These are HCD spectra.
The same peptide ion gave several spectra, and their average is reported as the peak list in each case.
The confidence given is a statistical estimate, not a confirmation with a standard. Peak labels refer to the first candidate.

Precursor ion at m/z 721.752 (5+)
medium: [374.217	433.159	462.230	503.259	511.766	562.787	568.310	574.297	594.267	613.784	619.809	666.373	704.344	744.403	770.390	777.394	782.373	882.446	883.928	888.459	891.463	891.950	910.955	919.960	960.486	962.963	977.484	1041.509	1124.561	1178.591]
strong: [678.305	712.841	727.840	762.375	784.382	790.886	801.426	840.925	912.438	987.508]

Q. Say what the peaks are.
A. 374.217 y3+; 433.159 b4+; 503.259 y4+; 562.787 y10++; 574.297 y5+; 613.784 b11++; 619.809 y11++; 678.305 b12++; 712.841 y13++; 727.840 b13++; 744.403 y7+; 762.375 y14++; 782.373 y15-NH3++; 784.382 b14++; 790.886 y15++; 801.426 y8+; 840.925 b15++; 882.446 b16-H2O++; 883.928 y16++; 910.955 b17-H2O++; 912.438 y17++; 919.960 b17++; 962.963 y18++; 987.508 y9+; 1124.561 y10+

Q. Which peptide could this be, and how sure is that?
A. TSEDPRFHAGQEVLLTGWGVGENHWGGLAEQAR (almost certain)

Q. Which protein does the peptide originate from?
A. Probable acrylyl-CoA reductase AcuI (acuI, P26646), residues 71 to 103.

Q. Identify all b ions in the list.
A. b4, b11, b12, b13, b14, b15 and b17.